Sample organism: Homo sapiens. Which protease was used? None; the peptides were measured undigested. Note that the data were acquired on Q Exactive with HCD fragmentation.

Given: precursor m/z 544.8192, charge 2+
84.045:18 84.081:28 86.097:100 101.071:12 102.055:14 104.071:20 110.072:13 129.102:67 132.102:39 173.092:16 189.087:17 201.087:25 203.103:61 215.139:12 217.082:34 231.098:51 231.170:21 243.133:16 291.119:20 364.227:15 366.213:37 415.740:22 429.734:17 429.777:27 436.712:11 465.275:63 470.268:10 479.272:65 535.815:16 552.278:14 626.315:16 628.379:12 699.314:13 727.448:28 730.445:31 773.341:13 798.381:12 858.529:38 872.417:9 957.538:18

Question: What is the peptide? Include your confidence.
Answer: TEKTRELVL (99%)

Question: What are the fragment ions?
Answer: Imm-E-H2O = 84.045 | Imm-K-NH3 = 84.081 | Imm-L/I = 86.097 | Imm-E = 102.055 | y1 = 132.102 | a2 = 203.103 | internal EL-CO = 215.139 | b2 = 231.098 | y2 = 231.170 | internal EL = 243.133 | b7++ = 429.734 | y7++ = 429.777 | b8-H2O++ = 470.268 | b8++ = 479.272 | prec-H2O++ = 535.815 | y6 = 730.445 | b8 = 957.538